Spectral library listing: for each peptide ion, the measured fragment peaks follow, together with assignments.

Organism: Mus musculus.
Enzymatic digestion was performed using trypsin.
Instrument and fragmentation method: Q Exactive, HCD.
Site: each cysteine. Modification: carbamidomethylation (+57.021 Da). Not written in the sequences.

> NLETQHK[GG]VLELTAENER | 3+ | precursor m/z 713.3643
155.117 7
175.119 14 y1
183.112 15
200.139 100 a2
211.107 5 b2-NH3
213.159 3 int VL
215.139 12 int LT
228.134 35 b2
243.134 14 int LE
304.161 3 y2
340.149 4 b3-NH3
342.209 3
357.176 18 b3
418.204 12 y3
458.227 3 b4
461.754 4
479.271 3 int HK[GG]V
510.266 4
517.267 4
518.782 19
532.777 4 b8++
547.250 22 y4
575.313 5
618.282 59 y5
695.346 5
696.370 5
708.374 5 y11++
719.329 87 y6
731.680 10
738.357 5
776.901 14 y12++
832.414 68 y7
837.418 6
882.449 5 y14-H2O++
891.455 14 y14++
937.974 4
943.441 4 y8-H2O
946.977 13 y15-H2O++
950.499 13
955.978 32 y15++
961.457 59 y8
1064.562 5
1074.544 50 y9
1079.538 4
1173.602 17 y10
Match confidence: secure

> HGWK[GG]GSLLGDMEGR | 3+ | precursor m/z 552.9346
120.081 6
129.102 5
130.065 3
136.075 1
155.117 3
158.092 2 y1-NH3
171.112 3 int LG
173.128 4 int SL-CO
175.119 5 y1
183.112 3 int SL-H2O
195.087 9 b2
199.179 4
200.139 3
201.123 3 int SL
219.080 2
232.140 12 y2
240.133 1
261.090 1 int ME
286.138 1 int LGD
312.156 3 b4++
346.186 3
361.183 7 y3
374.699 4
375.177 3 b6-H2O++
381.167 6 b3
389.216 1
398.213 7
409.206 7
417.721 10
418.216 10
422.714 3
423.209 2
426.727 23
431.719 7 b7-H2O++
440.725 6 b7++
451.753 1
454.758 2
460.759 4
465.750 4
474.265 2
474.759 4
483.268 10
488.260 2 b8-H2O++
492.223 28 y4
566.282 2
607.250 14 y5
623.303 5 b4
647.242 1 y6-NH3
664.270 100 y6
680.329 5 b5
681.324 1
710.331 1
749.348 5 b6-H2O
755.452 3
767.354 9 b6
777.354 38 y7
834.437 1
835.423 1
852.453 4
862.429 5 b7-H2O
880.439 15 b7
890.444 5 y8
977.469 2 y9
1034.495 4 y10
Match confidence: secure

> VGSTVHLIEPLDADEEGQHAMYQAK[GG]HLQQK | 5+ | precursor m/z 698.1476
302.098 12 int DAD
326.172 61 int PLD
336.652 9
437.204 11
467.752 13
468.762 16 b9++
470.274 10
516.313 10 y4
517.287 15 b10++
581.298 16 b6
595.319 16
629.343 11 y9++
638.559 49
638.807 17
653.372 34 y5
680.662 18 y16+++
694.391 36 b7
708.401 31
719.002 54 y17+++
742.682 35 y18+++
755.378 18
755.633 13
780.415 11
781.025 99 y19+++
798.904 30 y12++
807.469 44 b8
819.397 13
833.655 15
837.443 59
838.462 24
843.412 50
847.670 29
847.916 19
848.410 48
851.079 69 y21+++
852.049 12
891.447 59 y14++
936.519 100 b9
955.957 31 y15++
966.548 13 y7
1007.586 17
1020.479 34 y16++
1078.005 57 y17++
1113.525 16 y18++
1114.017 45
1171.041 56 y19++
1276.120 12 y21++
Match confidence: secure

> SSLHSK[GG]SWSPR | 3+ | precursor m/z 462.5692
101.071 7
102.055 17
110.071 43 imm H
115.050 34
120.081 17
129.066 11
129.102 25
130.065 7
136.076 97
141.102 18
147.076 40 a2
147.112 5
158.092 5 y1-NH3
159.092 14 imm W
167.055 13
175.071 16 b2
175.118 41 y1
187.144 6
215.139 5
235.143 5
246.156 13
251.150 18
255.145 6 y2-NH3
264.630 5 y4-NH3++
272.142 5
272.170 29 y2
289.162 7
335.188 5
338.181 6 int SLH
340.180 13
359.028 100
359.203 51 y3
396.705 12
402.248 49
422.725 12
424.554 19
425.215 13 b4
429.089 45
443.560 15
445.118 6
492.751 13
521.265 5
529.271 12
540.775 5 y8-H2O++
545.283 45 y4
549.297 5
549.776 35 y8++
565.309 35
567.052 12
570.727 5
577.804 6
579.733 5
597.318 6 y9-H2O++
606.320 22 y9++
621.324 5
632.315 55 y5
636.331 24
649.833 16 y10++
657.330 13
664.836 5
731.016 7
820.394 6
874.442 5 y6
961.480 23 y7
Match confidence: secure

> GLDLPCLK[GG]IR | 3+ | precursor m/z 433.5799
98.984 3
110.072 5
115.087 7
120.081 11
129.102 4
133.043 1 imm C(cam)
141.102 2
143.118 99 a2
149.024 1
171.112 22 b2
175.119 21 y1
183.113 4
185.164 13
199.180 1
200.139 2
201.123 37 int LD-CO
213.159 6
214.118 2
217.133 3
229.118 6 int LD
230.095 8 int PC-CO
245.128 6
257.158 1 y3-NH3++
258.090 14 int PC
259.657 29
271.141 1
274.187 6
280.166 1
286.139 15 b3
288.202 10 y2
326.199 1
342.214 4
344.194 2
368.742 1
370.207 2
371.179 2
371.226 2 a4
377.251 3
393.734 4
399.227 1 b4
402.231 3 y5++
421.256 15
422.247 8
439.230 4
450.757 100 y6++
455.296 5
456.256 14
501.284 5
507.296 2 y7++
518.308 82
530.340 16 y3
541.344 1
554.368 3
569.339 4
613.311 2 int PCLK[GG]
631.392 1
643.425 21 y4
651.383 2
668.406 9
731.133 1
745.438 1
786.437 1
803.455 28 y5
900.506 30 y6
Match confidence: secure

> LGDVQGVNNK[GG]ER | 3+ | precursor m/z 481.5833
101.071 33 imm Q
110.072 24
115.051 16
115.087 15
120.081 22
129.102 54
141.102 21
143.118 22 a2
147.113 23
171.113 28 b2
175.119 68 y1
186.123 51 int VN-CO
187.107 33 int DV-CO
214.119 15 int VN
215.103 13 int DV
221.129 37
228.134 24 int VQ
244.129 9
271.140 8 int GVN
272.123 30 int GDV
276.155 14
286.139 51 b3
304.161 54 y2
312.176 9
357.213 17
366.711 17
400.184 8 int GDVQ
424.246 20
440.235 15
452.765 28
468.241 18
468.391 15
468.533 19
468.678 19
472.397 18
474.969 20
486.303 13
487.304 18
513.255 8
520.766 37 y8-H2O++
538.781 15
546.296 35 y3
547.282 8
552.285 8
566.291 15
566.489 8
570.287 18 b6
579.298 8 y9++
604.373 17
608.308 14
632.351 15
643.318 8 y4-NH3
660.343 47 y4
665.327 8 y11++
719.392 13
748.418 31
757.356 34 y5-NH3
774.384 100 y5
857.456 8
873.446 26 y6
913.441 27 y7-NH3
930.473 86 y7
1041.502 17 y8-NH3
1058.526 20 y8
Match confidence: secure